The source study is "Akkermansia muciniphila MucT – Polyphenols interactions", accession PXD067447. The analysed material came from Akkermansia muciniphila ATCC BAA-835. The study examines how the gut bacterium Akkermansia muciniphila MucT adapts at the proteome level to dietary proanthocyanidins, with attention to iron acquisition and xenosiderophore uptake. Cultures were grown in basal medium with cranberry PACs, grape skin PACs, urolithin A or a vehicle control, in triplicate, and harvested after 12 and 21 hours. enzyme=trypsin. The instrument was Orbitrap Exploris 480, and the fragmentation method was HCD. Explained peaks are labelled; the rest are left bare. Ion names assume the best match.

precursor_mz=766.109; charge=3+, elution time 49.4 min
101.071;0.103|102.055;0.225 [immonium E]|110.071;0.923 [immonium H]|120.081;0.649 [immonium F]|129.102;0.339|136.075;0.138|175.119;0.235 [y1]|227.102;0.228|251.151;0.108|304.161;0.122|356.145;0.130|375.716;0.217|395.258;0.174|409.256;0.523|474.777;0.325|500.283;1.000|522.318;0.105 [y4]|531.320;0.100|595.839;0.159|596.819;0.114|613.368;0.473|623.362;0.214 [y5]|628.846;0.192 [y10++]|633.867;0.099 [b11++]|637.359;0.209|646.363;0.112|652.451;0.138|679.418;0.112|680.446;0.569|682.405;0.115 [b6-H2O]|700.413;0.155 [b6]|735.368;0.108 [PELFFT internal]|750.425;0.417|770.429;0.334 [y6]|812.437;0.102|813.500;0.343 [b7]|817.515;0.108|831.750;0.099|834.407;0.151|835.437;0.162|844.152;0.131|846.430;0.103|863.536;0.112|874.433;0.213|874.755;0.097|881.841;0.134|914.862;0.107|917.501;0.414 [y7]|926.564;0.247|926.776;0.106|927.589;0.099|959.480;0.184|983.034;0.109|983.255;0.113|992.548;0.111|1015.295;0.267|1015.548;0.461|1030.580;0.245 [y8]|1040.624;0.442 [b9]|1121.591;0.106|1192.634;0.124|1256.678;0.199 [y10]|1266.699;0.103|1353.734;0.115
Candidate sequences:
1. LRPVFSIINPELFFTLPHR: 0.90
Modified residues: none
Calculated mass: 2295.2892 Da
Backbone bonds with an ion: 9 of 18
Organism: Akkermansia muciniphila